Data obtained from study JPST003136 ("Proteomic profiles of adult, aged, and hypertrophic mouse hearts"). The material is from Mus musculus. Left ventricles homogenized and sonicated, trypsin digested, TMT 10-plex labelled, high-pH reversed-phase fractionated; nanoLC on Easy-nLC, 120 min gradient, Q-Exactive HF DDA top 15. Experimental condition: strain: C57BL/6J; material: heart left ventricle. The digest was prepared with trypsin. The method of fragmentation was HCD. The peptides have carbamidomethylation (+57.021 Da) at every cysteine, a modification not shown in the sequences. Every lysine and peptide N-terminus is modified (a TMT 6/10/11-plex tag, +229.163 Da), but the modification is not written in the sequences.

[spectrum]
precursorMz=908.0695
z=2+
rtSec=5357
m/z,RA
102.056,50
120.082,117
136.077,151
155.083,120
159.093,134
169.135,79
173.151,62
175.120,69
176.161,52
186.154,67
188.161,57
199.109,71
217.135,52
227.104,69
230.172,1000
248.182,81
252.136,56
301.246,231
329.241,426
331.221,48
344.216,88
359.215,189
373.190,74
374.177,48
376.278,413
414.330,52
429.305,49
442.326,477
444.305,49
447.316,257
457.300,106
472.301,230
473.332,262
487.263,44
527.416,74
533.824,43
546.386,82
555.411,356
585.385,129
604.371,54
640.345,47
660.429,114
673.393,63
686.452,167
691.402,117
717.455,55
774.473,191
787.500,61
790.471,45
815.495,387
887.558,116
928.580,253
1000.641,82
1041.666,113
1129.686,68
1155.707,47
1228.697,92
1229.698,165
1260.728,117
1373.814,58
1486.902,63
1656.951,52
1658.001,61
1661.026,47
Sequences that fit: {"VLIMELINNVAK": "very strong, 99%"}
Calculated monoisotopic mass: 1814.1105 Da
Precursor error: +7.7 ppm
Share of listed intensity explained: 62%
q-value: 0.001
From protein: ATP synthase F(1) complex catalytic subunit beta, mitochondrial (Atp5f1b, P56480)
Residues: 214-225
Species: Mus musculus
Observed mass: 1814.124 Da
Peptide ends: one end was not made by the enzyme
Residues whose order the peaks leave open: none
Annotation: 376.278 [y(1) +K], 447.316 [y(2) +A], 546.386 [y(3) +V], 660.429 [y(4) +N], 774.473 [y(5) +N], 887.558 [y(6) +I], 1000.641 [y(7) +L], 1129.686 [y(8) +E], 1260.728 [y(9) +M], 1373.814 [y(10) +I], 1486.902 [y(11) +L], 329.241 [b(1) +V], 442.326 [b(2) +L], 555.411 [b(3) +I], 686.452 [b(4) +M], 815.495 [b(5) +E], 928.580 [b(6) +L], 1041.666 [b(7) +I], 1155.707 [b(8) +N], 429.305 [y(2)-H2O], 301.246 [a(1)], 414.330 [a(2)], 527.416 [a(3)], 787.500 [a(5)], 374.177 [int IME], 487.263 [int LIME], 102.056 [E immonium], 230.172 [whole tag]